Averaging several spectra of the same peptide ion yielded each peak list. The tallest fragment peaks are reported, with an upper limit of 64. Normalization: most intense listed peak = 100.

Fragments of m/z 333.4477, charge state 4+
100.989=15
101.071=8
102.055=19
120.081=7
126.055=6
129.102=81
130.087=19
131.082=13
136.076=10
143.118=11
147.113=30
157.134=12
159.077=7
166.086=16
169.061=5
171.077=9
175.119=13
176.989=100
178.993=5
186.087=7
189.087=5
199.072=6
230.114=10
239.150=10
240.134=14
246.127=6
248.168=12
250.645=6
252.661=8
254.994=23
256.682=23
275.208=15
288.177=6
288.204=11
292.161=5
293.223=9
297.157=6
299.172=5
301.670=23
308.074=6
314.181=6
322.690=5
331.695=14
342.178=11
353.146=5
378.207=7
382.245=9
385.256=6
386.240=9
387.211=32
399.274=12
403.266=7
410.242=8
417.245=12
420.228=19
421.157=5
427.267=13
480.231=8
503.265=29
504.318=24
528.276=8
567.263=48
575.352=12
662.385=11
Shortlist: {"LKQGIESATQKK": 0.99}
Monoisotopic mass: 1329.7616 Da
Share of listed intensity explained: 38%
Order not fixed by the main ion series: L1-G4, I5-E6
Labelled peaks: 129.102: y1-H2O; 387.211: y7-H2O++; 147.113: y1; 504.318: y4; 102.055: immonium E; 130.087: y1-NH3; 275.208: y2; 331.695: y6++; 427.267: b4; 575.352: y5; 399.274: a4; 662.385: y6; 386.240: y3-NH3; 101.071: immonium Q; 252.661: y4++; 410.242: b4-NH3; 403.266: y3; 385.256: y3-H2O; 288.177: y5++; 314.181: int(KQG); 322.690: y6-H2O++; 299.172: int(QGI)

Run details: organism=Escherichia coli. The experiment used HCD for fragmentation.